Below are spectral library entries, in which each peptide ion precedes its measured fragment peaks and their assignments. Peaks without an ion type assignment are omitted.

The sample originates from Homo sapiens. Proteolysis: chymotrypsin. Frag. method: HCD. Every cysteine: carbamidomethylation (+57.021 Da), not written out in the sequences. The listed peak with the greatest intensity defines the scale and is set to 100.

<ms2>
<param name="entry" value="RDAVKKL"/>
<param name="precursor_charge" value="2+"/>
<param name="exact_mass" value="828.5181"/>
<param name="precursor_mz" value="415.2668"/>
<msms>
<Peak mz="88.040" intensity="2" assignment="imm. D"/>
<Peak mz="101.108" intensity="3" assignment="imm. K"/>
<Peak mz="112.087" intensity="2" assignment="imm. R-NH3"/>
<Peak mz="132.102" intensity="4" assignment="y1"/>
<Peak mz="243.171" intensity="6" assignment="y2-NH3"/>
<Peak mz="255.109" intensity="3" assignment="b2-NH3"/>
<Peak mz="257.198" intensity="6" assignment="int KK"/>
<Peak mz="260.197" intensity="25" assignment="y2"/>
<Peak mz="272.136" intensity="6" assignment="b2"/>
<Peak mz="326.147" intensity="3" assignment="b3-NH3"/>
<Peak mz="340.715" intensity="12" assignment="b6-H2O(2+)"/>
<Peak mz="341.207" intensity="5" assignment="b6-NH3(2+)"/>
<Peak mz="343.173" intensity="6" assignment="b3"/>
<Peak mz="349.720" intensity="41" assignment="b6(2+)"/>
<Peak mz="388.293" intensity="2" assignment="y3"/>
<Peak mz="406.262" intensity="11" assignment="precursor-H2O(2+)"/>
<Peak mz="406.755" intensity="5" assignment="precursor-NH3(2+)"/>
<Peak mz="425.215" intensity="4" assignment="b4-NH3"/>
<Peak mz="442.242" intensity="24" assignment="b4"/>
<Peak mz="553.310" intensity="16" assignment="b5-NH3"/>
<Peak mz="570.337" intensity="100" assignment="b5"/>
<Peak mz="698.432" intensity="5" assignment="b6"/>
</msms>
</ms2>
Estimated confidence: 99%

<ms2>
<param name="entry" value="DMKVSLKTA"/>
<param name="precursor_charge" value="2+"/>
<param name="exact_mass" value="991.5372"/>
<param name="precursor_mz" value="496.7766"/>
<msms>
<Peak mz="173.093" intensity="31" assignment="y2-H2O"/>
<Peak mz="191.103" intensity="100" assignment="y2"/>
<Peak mz="219.081" intensity="64" assignment="a2"/>
<Peak mz="242.187" intensity="20" assignment="int LK"/>
<Peak mz="247.076" intensity="13" assignment="b2"/>
<Peak mz="260.144" intensity="14" assignment="int MK"/>
<Peak mz="319.199" intensity="29" assignment="y3"/>
<Peak mz="329.220" intensity="21" assignment="int SLK"/>
<Peak mz="357.160" intensity="8" assignment="b3-H2O"/>
<Peak mz="364.739" intensity="9" assignment="y7-H2O(2+)"/>
<Peak mz="365.231" intensity="9" assignment="y7-NH3(2+)"/>
<Peak mz="373.744" intensity="46" assignment="y7(2+)"/>
<Peak mz="375.171" intensity="17" assignment="b3"/>
<Peak mz="428.289" intensity="30" assignment="int KVSL"/>
<Peak mz="430.265" intensity="12" assignment="int SLKT"/>
<Peak mz="432.284" intensity="9" assignment="y4"/>
<Peak mz="439.264" intensity="43" assignment="y8(2+)"/>
<Peak mz="443.249" intensity="14" assignment="b8-H2O(2+)"/>
<Peak mz="452.254" intensity="31" assignment="b8(2+)"/>
<Peak mz="456.230" intensity="17" assignment="b4-H2O"/>
<Peak mz="474.240" intensity="45" assignment="b4"/>
<Peak mz="487.773" intensity="20" assignment="precursor-H2O(2+)"/>
<Peak mz="488.267" intensity="10" assignment="precursor-NH3(2+)"/>
<Peak mz="501.305" intensity="9" assignment="y5-H2O"/>
<Peak mz="519.316" intensity="40" assignment="y5"/>
<Peak mz="561.273" intensity="18" assignment="b5"/>
<Peak mz="600.374" intensity="12" assignment="y6-H2O"/>
<Peak mz="618.385" intensity="50" assignment="y6"/>
<Peak mz="646.362" intensity="7" assignment="a6"/>
<Peak mz="656.346" intensity="14" assignment="b6-H2O"/>
<Peak mz="674.357" intensity="32" assignment="b6"/>
<Peak mz="746.480" intensity="34" assignment="y7"/>
<Peak mz="802.452" intensity="23" assignment="b7"/>
</msms>
</ms2>
Estimated confidence: 99%

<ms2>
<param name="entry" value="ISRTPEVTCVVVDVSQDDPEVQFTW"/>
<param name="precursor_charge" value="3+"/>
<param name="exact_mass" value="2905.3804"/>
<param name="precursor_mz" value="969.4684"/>
<msms>
<Peak mz="159.092" intensity="15" assignment="imm. W"/>
<Peak mz="205.098" intensity="71" assignment="y1"/>
<Peak mz="221.129" intensity="11" assignment="b4-NH3(2+)"/>
<Peak mz="227.103" intensity="23" assignment="int PE"/>
<Peak mz="249.124" intensity="19" assignment="int FT"/>
<Peak mz="276.135" intensity="13" assignment="int QF"/>
<Peak mz="306.146" intensity="100" assignment="y2"/>
<Peak mz="314.172" intensity="12" assignment="int VVD"/>
<Peak mz="326.172" intensity="21" assignment="int PEV"/>
<Peak mz="359.174" intensity="9" assignment="int CVV"/>
<Peak mz="361.155" intensity="9" assignment="int VTC"/>
<Peak mz="377.183" intensity="11" assignment="int QFT"/>
<Peak mz="446.154" intensity="16" assignment="int SQDD"/>
<Peak mz="453.215" intensity="14" assignment="y3"/>
<Peak mz="454.231" intensity="25" assignment="int PEVQ"/>
<Peak mz="458.274" intensity="10" assignment="b4"/>
<Peak mz="460.224" intensity="11" assignment="int VTCV"/>
<Peak mz="522.763" intensity="24" assignment="b9(2+)"/>
<Peak mz="563.263" intensity="13" assignment="y4-H2O"/>
<Peak mz="572.297" intensity="51" assignment="b10(2+)"/>
<Peak mz="581.274" intensity="14" assignment="y4"/>
<Peak mz="601.299" intensity="12" assignment="int PEVQF"/>
<Peak mz="621.831" intensity="44" assignment="b11(2+)"/>
<Peak mz="671.365" intensity="14" assignment="b12(2+)"/>
<Peak mz="684.370" intensity="15" assignment="b6"/>
<Peak mz="728.879" intensity="36" assignment="b13(2+)"/>
<Peak mz="783.438" intensity="39" assignment="b7"/>
<Peak mz="884.486" intensity="18" assignment="b8"/>
<Peak mz="888.428" intensity="8" assignment="y7-H2O"/>
<Peak mz="906.438" intensity="19" assignment="y7"/>
<Peak mz="1000.987" intensity="12" assignment="b18(2+)"/>
<Peak mz="1044.517" intensity="27" assignment="b9"/>
<Peak mz="1114.034" intensity="18" assignment="b20(2+)"/>
<Peak mz="1115.591" intensity="9" assignment="a10"/>
<Peak mz="1143.586" intensity="67" assignment="b10"/>
<Peak mz="1163.569" intensity="9" assignment="b21(2+)"/>
<Peak mz="1227.598" intensity="10" assignment="b22(2+)"/>
<Peak mz="1242.655" intensity="56" assignment="b11"/>
<Peak mz="1341.723" intensity="46" assignment="b12"/>
<Peak mz="1456.750" intensity="33" assignment="b13"/>
<Peak mz="1555.819" intensity="28" assignment="b14"/>
</msms>
</ms2>
Estimated confidence: 99%

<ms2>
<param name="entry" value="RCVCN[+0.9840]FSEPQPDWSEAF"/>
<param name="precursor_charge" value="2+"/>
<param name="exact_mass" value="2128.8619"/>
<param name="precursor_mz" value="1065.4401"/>
<msms>
<Peak mz="159.092" intensity="11" assignment="imm. W"/>
<Peak mz="166.087" intensity="6" assignment="y1"/>
<Peak mz="213.088" intensity="8" assignment="int PD"/>
<Peak mz="217.083" intensity="6" assignment="int SE"/>
<Peak mz="226.120" intensity="13" assignment="int PQ"/>
<Peak mz="237.124" intensity="8" assignment="y2"/>
<Peak mz="274.120" intensity="2" assignment="int WS"/>
<Peak mz="288.120" intensity="8" assignment="int SEA"/>
<Peak mz="385.152" intensity="3" assignment="int WSE-H2O"/>
<Peak mz="399.168" intensity="15" assignment="int PDW"/>
<Peak mz="403.163" intensity="2" assignment="int WSE"/>
<Peak mz="416.210" intensity="4" assignment="b3"/>
<Peak mz="438.201" intensity="8" assignment="int PQPD"/>
<Peak mz="453.200" intensity="2" assignment="y4"/>
<Peak mz="474.201" intensity="4" assignment="int WSEA"/>
<Peak mz="486.201" intensity="8" assignment="int PDWS"/>
<Peak mz="576.241" intensity="5" assignment="b4"/>
<Peak mz="615.244" intensity="14" assignment="int PDWSE"/>
<Peak mz="624.280" intensity="4" assignment="int PQPDW"/>
<Peak mz="639.280" intensity="3" assignment="y5"/>
<Peak mz="686.281" intensity="18" assignment="int PDWSEA"/>
<Peak mz="691.268" intensity="19" assignment="b5"/>
<Peak mz="711.313" intensity="3" assignment="int PQPDWS"/>
<Peak mz="833.350" intensity="4" assignment="y7-H2O"/>
<Peak mz="838.337" intensity="13" assignment="b6"/>
<Peak mz="851.361" intensity="36" assignment="y7"/>
<Peak mz="873.857" intensity="2" assignment="b14-H2O(2+)"/>
<Peak mz="874.357" intensity="2" assignment="b14-NH3(2+)"/>
<Peak mz="882.862" intensity="3" assignment="b14(2+)"/>
<Peak mz="897.374" intensity="2" assignment="a7"/>
<Peak mz="907.358" intensity="2" assignment="b7-H2O"/>
<Peak mz="925.370" intensity="15" assignment="b7"/>
<Peak mz="938.379" intensity="3" assignment="b15-H2O(2+)"/>
<Peak mz="974.398" intensity="2" assignment="b16-NH3(2+)"/>
<Peak mz="982.903" intensity="2" assignment="b16(2+)"/>
<Peak mz="1026.417" intensity="15" assignment="a8"/>
<Peak mz="1036.402" intensity="4" assignment="b8-H2O"/>
<Peak mz="1054.413" intensity="100" assignment="b8"/>
<Peak mz="1059.452" intensity="2" assignment="y9-NH3"/>
<Peak mz="1076.473" intensity="24" assignment="y9"/>
<Peak mz="1151.466" intensity="4" assignment="b9"/>
<Peak mz="1251.530" intensity="17" assignment="a10"/>
<Peak mz="1261.514" intensity="4" assignment="b10-H2O"/>
<Peak mz="1279.525" intensity="93" assignment="b10"/>
<Peak mz="1491.605" intensity="18" assignment="b12"/>
<Peak mz="1677.685" intensity="6" assignment="b13"/>
<Peak mz="1764.716" intensity="2" assignment="b14"/>
</msms>
</ms2>
Estimated confidence: 99%

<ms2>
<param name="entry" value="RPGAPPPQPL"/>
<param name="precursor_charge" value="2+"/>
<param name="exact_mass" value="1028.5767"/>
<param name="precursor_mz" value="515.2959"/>
<msms>
<Peak mz="226.119" intensity="2" assignment="int PQ"/>
<Peak mz="229.155" intensity="100" assignment="y2"/>
<Peak mz="237.135" intensity="2" assignment="b2-NH3"/>
<Peak mz="240.141" intensity="22" assignment="b5(2+)"/>
<Peak mz="254.162" intensity="1" assignment="b2"/>
<Peak mz="288.667" intensity="16" assignment="b6(2+)"/>
<Peak mz="323.172" intensity="1" assignment="int PPQ"/>
<Peak mz="337.194" intensity="6" assignment="b7(2+)"/>
<Peak mz="354.226" intensity="3" assignment="a4"/>
<Peak mz="382.221" intensity="15" assignment="b4"/>
<Peak mz="392.710" intensity="1" assignment="b8-NH3(2+)"/>
<Peak mz="401.223" intensity="4" assignment="b8(2+)"/>
<Peak mz="420.226" intensity="3" assignment="int PPPQ"/>
<Peak mz="437.241" intensity="1" assignment="y4-NH3"/>
<Peak mz="449.750" intensity="1" assignment="b9(2+)"/>
<Peak mz="479.274" intensity="8" assignment="b5"/>
<Peak mz="551.320" intensity="1" assignment="y5"/>
<Peak mz="576.327" intensity="3" assignment="b6"/>
<Peak mz="648.373" intensity="3" assignment="y6"/>
<Peak mz="673.380" intensity="2" assignment="b7"/>
<Peak mz="773.444" intensity="36" assignment="a8"/>
<Peak mz="783.429" intensity="1" assignment="b8-H2O"/>
<Peak mz="784.414" intensity="2" assignment="b8-NH3"/>
<Peak mz="801.439" intensity="92" assignment="b8"/>
</msms>
</ms2>
Estimated confidence: 99%

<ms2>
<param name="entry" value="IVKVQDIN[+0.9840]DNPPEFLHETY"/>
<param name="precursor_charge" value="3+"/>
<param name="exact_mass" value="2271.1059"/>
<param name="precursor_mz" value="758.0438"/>
<msms>
<Peak mz="182.081" intensity="24" assignment="y1"/>
<Peak mz="185.165" intensity="27" assignment="a2"/>
<Peak mz="201.123" intensity="15" assignment="int DI-CO"/>
<Peak mz="213.160" intensity="14" assignment="b2"/>
<Peak mz="227.103" intensity="8" assignment="int PE"/>
<Peak mz="229.119" intensity="11" assignment="int DI"/>
<Peak mz="231.061" intensity="9" assignment="int N[+0.9840]D"/>
<Peak mz="283.129" intensity="13" assignment="y2"/>
<Peak mz="345.105" intensity="8" assignment="int N[+0.9840]DN"/>
<Peak mz="440.324" intensity="13" assignment="b4"/>
<Peak mz="518.244" intensity="14" assignment="y8(2+)"/>
<Peak mz="549.232" intensity="24" assignment="y4"/>
<Peak mz="557.765" intensity="16" assignment="y9-H2O(2+)"/>
<Peak mz="566.770" intensity="83" assignment="y9(2+)"/>
<Peak mz="624.315" intensity="10" assignment="int PEFLH"/>
<Peak mz="662.317" intensity="8" assignment="y5"/>
<Peak mz="683.411" intensity="19" assignment="b6"/>
<Peak mz="721.368" intensity="10" assignment="int PPEFLH"/>
<Peak mz="753.358" intensity="17" assignment="int PEFLHE"/>
<Peak mz="796.494" intensity="24" assignment="b7"/>
<Peak mz="809.388" intensity="16" assignment="y6"/>
<Peak mz="920.416" intensity="7" assignment="y7-H2O"/>
<Peak mz="938.428" intensity="9" assignment="y7"/>
<Peak mz="1017.471" intensity="12" assignment="y8-H2O"/>
<Peak mz="1026.549" intensity="22" assignment="b9"/>
<Peak mz="1035.481" intensity="100" assignment="y8"/>
<Peak mz="1123.570" intensity="13" assignment="b10-NH3"/>
<Peak mz="1132.533" intensity="64" assignment="y9"/>
<Peak mz="1140.592" intensity="53" assignment="b10"/>
</msms>
</ms2>
Estimated confidence: 90%